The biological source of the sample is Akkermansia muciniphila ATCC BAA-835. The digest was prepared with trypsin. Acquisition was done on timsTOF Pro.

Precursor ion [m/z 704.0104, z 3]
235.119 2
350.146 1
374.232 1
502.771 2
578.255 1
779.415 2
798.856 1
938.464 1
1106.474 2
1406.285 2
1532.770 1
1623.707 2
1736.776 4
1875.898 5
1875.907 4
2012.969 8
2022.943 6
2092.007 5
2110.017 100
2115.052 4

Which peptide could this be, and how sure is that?
PHDLDYLDHPQEYIINK
Match probability: 0.99
Other candidates: none

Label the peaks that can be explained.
{"b2": 235.119, "b3": 350.146, "y8(2+)": 502.771, "b5": 578.255, "y6": 779.415, "y15(2+)": 938.464, "b9": 1106.474, "y12": 1532.770, "b13": 1623.707, "b14": 1736.776, "y15": 1875.907, "y16": 2012.969, "precursor": 2110.017}

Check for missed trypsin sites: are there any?
None were missed.

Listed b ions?
b2, b3, b5, b9, b13 and b14.

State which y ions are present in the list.
y6, y8, y12, y15 and y16.